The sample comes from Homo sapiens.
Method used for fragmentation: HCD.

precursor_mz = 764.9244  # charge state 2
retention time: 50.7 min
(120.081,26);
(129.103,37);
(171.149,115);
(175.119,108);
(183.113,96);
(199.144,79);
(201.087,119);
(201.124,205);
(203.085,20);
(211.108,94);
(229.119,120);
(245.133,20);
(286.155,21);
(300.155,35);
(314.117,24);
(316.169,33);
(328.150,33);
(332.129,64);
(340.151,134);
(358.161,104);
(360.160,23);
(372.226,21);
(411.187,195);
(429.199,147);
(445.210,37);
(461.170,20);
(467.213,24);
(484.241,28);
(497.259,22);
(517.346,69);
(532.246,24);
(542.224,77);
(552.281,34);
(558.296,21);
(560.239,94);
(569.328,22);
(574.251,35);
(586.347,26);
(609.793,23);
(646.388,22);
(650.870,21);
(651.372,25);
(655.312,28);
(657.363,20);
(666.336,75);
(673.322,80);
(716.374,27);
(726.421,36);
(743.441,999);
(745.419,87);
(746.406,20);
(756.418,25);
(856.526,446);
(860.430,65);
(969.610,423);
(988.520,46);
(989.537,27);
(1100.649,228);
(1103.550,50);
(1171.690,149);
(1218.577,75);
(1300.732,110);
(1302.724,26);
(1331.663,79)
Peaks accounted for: 743.441 y6 | 856.526 y7 | 969.610 y8 | 1100.649 y9 | 201.124 a2 | 411.187 b4-H2O | 1171.690 y10 | 429.199 b4 | 340.151 b3-H2O | 229.119 b2 | 201.087 internal-EA | 1300.732 y11 | 175.119 y1 | 358.161 b3 | 560.239 b5 | 211.108 b2-H2O | 673.322 b6 | 542.224 b5-H2O | 517.346 y4 | 332.129 internal-EAM | 445.210 internal-EAML | 726.421 y6-NH3 | 300.155 internal-VEA | 316.169 internal-AML | 328.150 internal-PET | 655.312 b6-H2O | 586.347 y10^2 | 651.372 y11^2 13C | 756.418 p-NH3^2 | 314.117 internal-EAM-H2O | 532.246 a5 | 569.328 internal-PETLK | 646.388 y5 | 650.870 y11^2 | 372.226 y6^2 | 203.085 internal-AM | 245.133 internal-ML
Sequence: EVEAMLLPETLKR
Estimated probability: 99%
Formula: C67H117N17O21S | Calculated mass: 1527.8331 Da | Precursor mass error: +0.8 ppm | Explained intensity: 79% | Backbone bonds with an ion: 9 of 12 | Source protein: Alpha-1-antichymotrypsin (SERPINA3, P01011) | Taxon: Homo sapiens | Measured neutral mass: 1527.834 Da | Order not fixed by the main ion series: E1-V2, T10-K12